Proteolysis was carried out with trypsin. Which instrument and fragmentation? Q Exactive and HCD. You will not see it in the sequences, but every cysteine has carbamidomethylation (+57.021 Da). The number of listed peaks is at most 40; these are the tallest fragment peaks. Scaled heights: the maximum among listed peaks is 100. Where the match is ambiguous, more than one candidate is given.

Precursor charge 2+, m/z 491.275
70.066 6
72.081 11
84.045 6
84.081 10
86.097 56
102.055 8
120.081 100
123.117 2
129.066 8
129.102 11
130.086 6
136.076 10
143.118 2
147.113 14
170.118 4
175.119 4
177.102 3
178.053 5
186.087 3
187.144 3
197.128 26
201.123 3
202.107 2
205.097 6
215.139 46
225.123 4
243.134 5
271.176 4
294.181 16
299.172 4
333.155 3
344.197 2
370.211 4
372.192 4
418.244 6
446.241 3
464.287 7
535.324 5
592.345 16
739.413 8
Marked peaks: imm. E-H2O at 84.05, imm. K-NH3 at 84.08, imm. L/I at 86.10, a1 at 102.06, imm. F at 120.08, internal-GA at 129.07, y1-H2O at 129.10, y1-NH3 at 130.09, y1 at 147.11, internal-FG-CO at 177.10, internal-GAG at 186.09, internal-FG at 205.10, a2 at 215.14, b2-H2O at 225.12, b2 at 243.13, y2 at 294.18, internal-GAGL at 299.17, internal-FGAG at 333.16, y7 2+ at 370.21, b3-H2O at 372.19, y4 at 464.29, y5 at 535.32, y6 at 592.35, y7 at 739.41
Putative peptide: EIFGAGLFK (99%)
Monoisotopic mass: 980.5331 Da | Matched intensity: 79% | Bonds covered: 6 of 8 | Precursor neutral mass: 980.535 Da